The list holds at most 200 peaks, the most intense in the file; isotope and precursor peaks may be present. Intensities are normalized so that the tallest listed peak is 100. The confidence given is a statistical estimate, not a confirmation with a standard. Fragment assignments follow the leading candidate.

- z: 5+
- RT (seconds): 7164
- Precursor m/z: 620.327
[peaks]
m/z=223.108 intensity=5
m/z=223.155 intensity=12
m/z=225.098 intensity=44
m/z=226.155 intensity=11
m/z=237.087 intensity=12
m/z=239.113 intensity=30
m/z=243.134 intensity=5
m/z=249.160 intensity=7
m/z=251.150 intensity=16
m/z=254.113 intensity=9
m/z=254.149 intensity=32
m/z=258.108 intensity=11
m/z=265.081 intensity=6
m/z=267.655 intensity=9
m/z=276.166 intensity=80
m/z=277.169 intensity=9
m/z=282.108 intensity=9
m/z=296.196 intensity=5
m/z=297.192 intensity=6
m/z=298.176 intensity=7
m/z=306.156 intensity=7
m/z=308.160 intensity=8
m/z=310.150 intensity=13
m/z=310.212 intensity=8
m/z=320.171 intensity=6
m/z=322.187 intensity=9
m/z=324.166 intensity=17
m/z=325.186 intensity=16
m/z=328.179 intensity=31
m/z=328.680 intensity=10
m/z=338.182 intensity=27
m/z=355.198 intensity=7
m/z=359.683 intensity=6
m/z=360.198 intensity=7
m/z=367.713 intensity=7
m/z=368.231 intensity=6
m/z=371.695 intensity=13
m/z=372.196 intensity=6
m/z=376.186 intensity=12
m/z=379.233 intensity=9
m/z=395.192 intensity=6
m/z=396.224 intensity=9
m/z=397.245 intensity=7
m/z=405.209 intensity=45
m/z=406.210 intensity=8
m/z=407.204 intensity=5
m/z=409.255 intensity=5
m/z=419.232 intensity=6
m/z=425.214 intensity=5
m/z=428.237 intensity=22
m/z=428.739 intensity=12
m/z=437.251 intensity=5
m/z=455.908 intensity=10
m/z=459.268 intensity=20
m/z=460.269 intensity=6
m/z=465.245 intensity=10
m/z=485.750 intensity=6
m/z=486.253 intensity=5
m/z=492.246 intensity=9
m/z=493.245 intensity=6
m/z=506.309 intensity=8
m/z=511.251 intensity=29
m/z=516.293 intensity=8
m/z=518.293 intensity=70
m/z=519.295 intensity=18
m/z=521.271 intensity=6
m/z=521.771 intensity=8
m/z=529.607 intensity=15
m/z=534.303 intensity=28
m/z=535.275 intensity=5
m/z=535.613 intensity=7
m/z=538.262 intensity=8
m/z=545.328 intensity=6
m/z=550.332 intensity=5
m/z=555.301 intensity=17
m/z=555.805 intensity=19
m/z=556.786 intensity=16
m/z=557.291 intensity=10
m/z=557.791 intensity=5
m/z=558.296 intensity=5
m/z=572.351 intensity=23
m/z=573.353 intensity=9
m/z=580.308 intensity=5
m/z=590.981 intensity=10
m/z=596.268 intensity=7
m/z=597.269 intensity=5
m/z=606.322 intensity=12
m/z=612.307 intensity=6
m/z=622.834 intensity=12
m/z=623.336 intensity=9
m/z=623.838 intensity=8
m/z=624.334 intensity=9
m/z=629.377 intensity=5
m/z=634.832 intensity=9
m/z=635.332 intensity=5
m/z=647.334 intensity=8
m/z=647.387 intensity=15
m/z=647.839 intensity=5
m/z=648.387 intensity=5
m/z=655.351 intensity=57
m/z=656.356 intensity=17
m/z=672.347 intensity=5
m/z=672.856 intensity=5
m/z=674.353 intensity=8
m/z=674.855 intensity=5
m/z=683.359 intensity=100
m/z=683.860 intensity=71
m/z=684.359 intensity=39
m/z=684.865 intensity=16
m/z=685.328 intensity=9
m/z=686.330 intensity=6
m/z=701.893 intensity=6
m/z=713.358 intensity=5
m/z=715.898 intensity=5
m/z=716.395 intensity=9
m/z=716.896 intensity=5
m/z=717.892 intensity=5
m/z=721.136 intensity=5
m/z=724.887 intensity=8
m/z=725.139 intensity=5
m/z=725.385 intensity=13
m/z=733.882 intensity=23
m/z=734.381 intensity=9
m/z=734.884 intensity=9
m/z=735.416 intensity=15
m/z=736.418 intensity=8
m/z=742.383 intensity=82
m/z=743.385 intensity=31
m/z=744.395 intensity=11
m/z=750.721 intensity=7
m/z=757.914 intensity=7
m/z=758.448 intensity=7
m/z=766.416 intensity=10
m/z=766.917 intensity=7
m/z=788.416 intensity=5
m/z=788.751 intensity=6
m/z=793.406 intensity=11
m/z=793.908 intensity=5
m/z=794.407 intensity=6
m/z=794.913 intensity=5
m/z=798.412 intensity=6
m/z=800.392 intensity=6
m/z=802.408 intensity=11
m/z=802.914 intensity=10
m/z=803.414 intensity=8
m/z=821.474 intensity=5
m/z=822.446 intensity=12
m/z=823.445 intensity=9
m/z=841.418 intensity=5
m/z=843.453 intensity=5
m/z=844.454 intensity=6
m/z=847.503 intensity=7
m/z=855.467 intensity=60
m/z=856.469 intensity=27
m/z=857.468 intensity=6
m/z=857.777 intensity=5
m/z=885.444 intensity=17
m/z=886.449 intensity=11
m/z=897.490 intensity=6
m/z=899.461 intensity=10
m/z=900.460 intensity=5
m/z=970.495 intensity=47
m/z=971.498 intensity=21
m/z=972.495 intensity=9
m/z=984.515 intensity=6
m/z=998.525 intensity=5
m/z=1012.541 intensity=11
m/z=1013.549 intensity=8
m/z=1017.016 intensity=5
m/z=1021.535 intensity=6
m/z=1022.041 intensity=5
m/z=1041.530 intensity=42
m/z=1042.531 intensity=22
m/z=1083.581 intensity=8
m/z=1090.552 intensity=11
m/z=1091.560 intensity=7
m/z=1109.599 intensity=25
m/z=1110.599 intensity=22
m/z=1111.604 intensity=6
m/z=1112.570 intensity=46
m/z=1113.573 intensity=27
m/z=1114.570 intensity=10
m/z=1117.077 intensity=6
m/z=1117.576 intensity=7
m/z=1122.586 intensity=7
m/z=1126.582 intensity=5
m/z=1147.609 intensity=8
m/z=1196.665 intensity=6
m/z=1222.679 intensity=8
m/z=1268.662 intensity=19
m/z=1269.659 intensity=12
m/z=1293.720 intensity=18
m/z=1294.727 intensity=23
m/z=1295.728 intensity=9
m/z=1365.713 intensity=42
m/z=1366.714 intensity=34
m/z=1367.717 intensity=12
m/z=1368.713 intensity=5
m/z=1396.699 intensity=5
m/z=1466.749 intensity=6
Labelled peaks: 223.155 = int. HL-28, 225.098 = int. SH, 239.113 = int. HT, 243.134 = int. IE, 251.150 = int. HL, 254.149 = int. PGV, 258.108 = int. AAD, 276.166 = y2, 277.169 = y2 isotope, 282.108 = b3-17, 298.176 = int. SPL, 310.150 = int. AHT, 310.212 = int. PLV, 320.171 = int. SHL-18, 322.187 = int. IAH, 324.166 = y8(3+), 325.186 = int. PGVA, 328.179 = y5(2+), 328.680 = y5(2+) isotope, 338.182 = int. SHL, 355.198 = int. TPGV, 359.683 = b7-17(2+), 371.695 = y6(2+), 372.196 = y6(2+) isotope, 376.186 = int. LFD, 395.192 = b4-17, 396.224 = int. PGVAA, 397.245 = int. SPLV, 405.209 = y3, 406.210 = y3 isotope, 407.204 = int. AHTP, 419.232 = y7-18(2+), 425.214 = int. SHLS, 428.237 = y7(2+), 428.739 = y7(2+) isotope, 437.251 = int. LVSH, 455.908 = y13(3+), 485.750 = y8(2+), 486.253 = y8(2+) isotope, 511.251 = int. PGVAAD, 518.293 = y4, 519.295 = y4 isotope, 521.271 = y9(2+), 521.771 = y9(2+) isotope, 534.303 = int. PLVSH, 535.275 = y15(3+), 535.613 = y15(3+) isotope, 556.786 = y10(2+), 557.291 = y10(2+) isotope, 557.791 = y10(2+) 2nd isotope, 558.296 = y10(2+) 3rd isotope, 580.308 = b6-18, 606.322 = y11(2+), 634.832 = y12(2+), 635.332 = y12(2+) isotope, 647.387 = int. PLVSHL, 648.387 = int. PLVSHL isotope, 655.351 = y5, 656.356 = y5 isotope, 674.353 = y13-18(2+), 674.855 = y13-18(2+) isotope, 683.359 = y13(2+), 683.860 = y13(2+) isotope, 684.359 = y13(2+) 2nd isotope, 684.865 = y13(2+) 3rd isotope, 733.882 = y14(2+), 734.381 = y14(2+) isotope, 734.884 = y14(2+) 2nd isotope, 742.383 = y6, 743.385 = y6 isotope, 744.395 = y6 2nd isotope, 750.721 = y21(3+), 788.416 = y22(3+), 788.751 = y22(3+) isotope, 793.406 = y15-18(2+), 793.908 = y15-18(2+) isotope, 794.407 = y15-18(2+) 2nd isotope, 794.913 = y15-18(2+) 3rd isotope, 802.408 = y15(2+), 802.914 = y15(2+) isotope, 803.414 = y15(2+) 2nd isotope, 855.467 = y7, 856.469 = y7 isotope, 857.468 = y7 2nd isotope, 970.495 = y8, 971.498 = y8 isotope, 972.495 = y8 2nd isotope, 984.515 = b19-18(2+), 1017.016 = y19-17(2+), 1041.530 = y9, 1042.531 = y9 isotope, 1112.570 = y10, 1113.573 = y10 isotope, 1114.570 = y10 2nd isotope, 1268.662 = y12, 1269.659 = y12 isotope, 1365.713 = y13, 1366.714 = y13 isotope, 1367.717 = y13 2nd isotope, 1368.713 = y13 3rd isotope, 1466.749 = y14
Interpretation: NSPLVSHLSLFDIAHTPGVAADLSHIETR
Probability correct: 0.99
PTMs: none
Calculated monoisotopic mass: 3096.5992 Da
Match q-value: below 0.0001
Order not fixed by the main ion series: N1-H7, S9-A14, T28-R29

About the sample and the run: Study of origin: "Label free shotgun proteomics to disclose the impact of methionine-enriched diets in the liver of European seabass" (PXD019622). Sample source (organism): Dicentrarchus labrax. The protein sample was treated with trypsin for digestion. Analysis was carried out on Q Exactive.